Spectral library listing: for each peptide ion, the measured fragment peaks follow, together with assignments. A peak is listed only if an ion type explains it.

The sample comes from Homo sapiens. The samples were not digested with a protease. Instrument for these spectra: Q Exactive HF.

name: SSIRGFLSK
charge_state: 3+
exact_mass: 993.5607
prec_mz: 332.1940
peak_mz: [74.061, 84.081, 86.097, 101.108, 120.081, 129.102, 130.086, 147.076, 147.113, 175.071, 234.145, 242.137, 347.227, 354.214, 410.755, 445.266, 454.271, 474.281, 743.420, 761.430]
i: [0.088, 0.813, 0.984, 0.080, 0.189, 1.000, 0.462, 0.571, 0.608, 0.204, 0.536, 0.073, 0.113, 0.120, 0.601, 0.109, 0.717, 0.099, 0.074, 0.138]
annotation: ["y1++", "imm K-NH3", "imm L/I", "imm K", "imm F", "y1-H2O+", "y1-NH3+", "a2+", "y1+", "b2+", "y2+", "b5-H2O++", "y3+", "y6++", "y7++", "y8-H2O++", "y8++", "int. IRGF", "b7-H2O+", "b7+"]
Estimated probability: 0.99

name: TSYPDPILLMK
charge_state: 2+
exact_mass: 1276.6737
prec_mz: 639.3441
peak_mz: [129.102, 130.086, 136.076, 147.112, 161.092, 171.076, 183.150, 185.092, 189.087, 211.145, 213.087, 278.153, 324.228, 326.171, 334.139, 352.152, 357.733, 376.149, 391.237, 423.223, 437.310, 463.773, 504.323, 536.305, 545.306, 568.349, 649.393, 714.457, 829.484, 926.537]
i: [0.034, 0.011, 1.000, 0.048, 0.088, 0.025, 0.014, 0.033, 0.083, 0.015, 0.101, 0.026, 0.039, 0.021, 0.089, 0.017, 0.018, 0.013, 0.037, 0.036, 0.036, 0.112, 0.045, 0.071, 0.056, 0.025, 0.067, 0.231, 0.058, 0.337]
annotation: ["y1-H2O+", "y1-NH3+", "imm Y", "y1+", "a2+", "b2-H2O+", "int. PI-CO", "int. PD-CO", "b2+", "int. PI", "int. PD", "y2+", "int. PIL", "int. DPI", "b3-H2O+", "b3+", "y6++", "int. YPD", "y3+", "int. PDPI", "int. PILL", "y8++", "y4+", "int. PDPIL", "y9++", "int. PILLM", "int. PDPILL", "y6+", "y7+", "y8+"]
Estimated probability: 0.99